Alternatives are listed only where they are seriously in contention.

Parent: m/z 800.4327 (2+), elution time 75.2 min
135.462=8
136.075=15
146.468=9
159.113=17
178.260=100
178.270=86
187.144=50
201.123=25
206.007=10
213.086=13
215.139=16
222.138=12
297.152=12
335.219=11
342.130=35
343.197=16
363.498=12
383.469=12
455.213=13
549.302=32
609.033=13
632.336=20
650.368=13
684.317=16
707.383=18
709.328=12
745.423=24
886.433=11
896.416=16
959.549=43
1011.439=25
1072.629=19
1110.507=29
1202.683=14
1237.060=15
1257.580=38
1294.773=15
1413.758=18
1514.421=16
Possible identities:
1. SVPDEITLLQSLER (90%)
Molecular formula: C69H118N18O25
Theoretical neutral mass: 1598.8516 Da
Precursor error: -0.4 ppm
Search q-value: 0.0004
From protein: Leucine-rich repeat-containing protein 40 (LRRC40, A0A8I5NI82)
Position in protein: 303-316
Order taken from the database: S1-V2, P3-E5, T7-L8, Q10-R14
Assigned peaks: {"a2": 159.113, "y5": 632.336, "y12++": 707.383, "y6": 745.423, "y8": 959.549, "y9": 1072.629, "y12": 1413.758}

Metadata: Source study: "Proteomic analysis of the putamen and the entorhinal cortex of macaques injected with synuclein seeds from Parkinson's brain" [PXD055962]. The sample: organism: Papio (baboon). Proteins were cut into peptides with trypsin. MS/MS on Orbitrap Fusion Lumos, fragmentation by HCD.